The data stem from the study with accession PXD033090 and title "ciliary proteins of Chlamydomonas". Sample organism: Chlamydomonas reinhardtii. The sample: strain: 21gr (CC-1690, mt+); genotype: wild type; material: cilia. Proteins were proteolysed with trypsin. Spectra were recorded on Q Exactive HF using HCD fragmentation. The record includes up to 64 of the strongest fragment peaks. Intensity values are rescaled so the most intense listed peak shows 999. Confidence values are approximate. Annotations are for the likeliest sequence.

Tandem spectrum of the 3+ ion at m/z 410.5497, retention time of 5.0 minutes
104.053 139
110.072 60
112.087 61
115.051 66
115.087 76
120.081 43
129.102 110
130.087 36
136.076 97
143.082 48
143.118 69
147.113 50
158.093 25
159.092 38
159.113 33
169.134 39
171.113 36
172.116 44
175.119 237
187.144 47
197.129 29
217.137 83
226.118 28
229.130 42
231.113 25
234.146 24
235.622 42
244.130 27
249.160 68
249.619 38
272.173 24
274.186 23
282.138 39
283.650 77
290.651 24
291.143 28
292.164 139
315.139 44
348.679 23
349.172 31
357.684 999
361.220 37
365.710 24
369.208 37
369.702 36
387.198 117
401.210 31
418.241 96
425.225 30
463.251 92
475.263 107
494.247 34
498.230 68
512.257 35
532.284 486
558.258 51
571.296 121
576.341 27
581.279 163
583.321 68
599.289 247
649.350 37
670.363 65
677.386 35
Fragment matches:
175.12	y1
274.19	y2
361.22	y3
418.24	y4
475.26	y5
532.28	y6
425.23	b5
512.26	b6
599.29	b7
158.09	y1-NH3
401.21	y4-NH3
229.13	y5-H2O++
494.25	b6-H2O
581.28	b7-H2O
291.14	b7-H2O++
571.30	a7
226.12	internal-SVG-H2O
244.13	internal-SVG
112.09	Imm-R-NH3
Potential peptides:
* RPGGGSSVGGGSVR, probability 99%
Formula: C48H84N20O18
Explained intensity: 35%
Bond coverage: 9 of 13
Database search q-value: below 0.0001
Protein: EF-hand domain-containing protein (CHLRE_16g652400v5, A0A2K3CSY2)
Protein positions: 2743-2756
Organism: Chlamydomonas reinhardtii